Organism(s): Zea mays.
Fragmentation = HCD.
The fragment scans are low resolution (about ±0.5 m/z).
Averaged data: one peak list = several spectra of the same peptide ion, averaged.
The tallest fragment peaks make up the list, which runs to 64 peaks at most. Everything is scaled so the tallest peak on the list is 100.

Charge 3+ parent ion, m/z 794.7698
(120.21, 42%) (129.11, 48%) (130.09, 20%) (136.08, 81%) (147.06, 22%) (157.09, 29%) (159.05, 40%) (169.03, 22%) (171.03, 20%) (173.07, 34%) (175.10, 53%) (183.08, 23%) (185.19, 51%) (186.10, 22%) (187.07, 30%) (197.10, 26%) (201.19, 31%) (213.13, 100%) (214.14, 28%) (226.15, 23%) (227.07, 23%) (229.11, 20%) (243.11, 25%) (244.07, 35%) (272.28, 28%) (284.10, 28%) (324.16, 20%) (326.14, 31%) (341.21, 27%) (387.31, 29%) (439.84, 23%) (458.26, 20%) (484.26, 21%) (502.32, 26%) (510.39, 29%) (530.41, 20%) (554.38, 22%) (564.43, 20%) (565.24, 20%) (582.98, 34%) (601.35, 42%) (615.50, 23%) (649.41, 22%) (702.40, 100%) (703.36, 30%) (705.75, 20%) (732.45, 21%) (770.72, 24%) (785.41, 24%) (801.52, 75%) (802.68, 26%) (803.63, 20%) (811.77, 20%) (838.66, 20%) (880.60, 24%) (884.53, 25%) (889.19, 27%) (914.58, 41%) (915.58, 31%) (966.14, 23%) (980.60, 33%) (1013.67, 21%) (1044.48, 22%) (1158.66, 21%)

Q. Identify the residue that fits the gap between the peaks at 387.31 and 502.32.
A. That is a gap of 115.01, so it matches aspartate (D) (residue mass 115.03).

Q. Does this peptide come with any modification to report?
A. None to report.

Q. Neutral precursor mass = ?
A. Take the m/z, subtract 1.00728, multiply what remains by 3, and you get 2381.288 Da.

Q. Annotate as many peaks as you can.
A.
| m/z | ion |
|---|---|
| 175.10 | y1 |
| 387.31 | y3 |
| 502.32 | y4 |
| 601.35 | y5 |
| 702.40 | y6 |
| 801.52 | y7 |
| 914.58 | y8 |
| 1013.67 | y9 |
| 838.66 | y15++ |
| 213.13 | b2 |
| 326.14 | b3 |
| 157.09 | y1-H2O |
| 484.26 | y4-H2O |
| 185.19 | a2 |
| 980.60 | y18++ or b10 |
| 703.36 | y6 M+1 |
| 802.68 | y7 M+1 |
| 915.58 | y8 M+1 |

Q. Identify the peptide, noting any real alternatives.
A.
1. VLIPVANGSEEMEVLVTVDVLR	high

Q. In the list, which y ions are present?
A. y1, y3, y4, y5, y6, y7, y8, y9 and y15.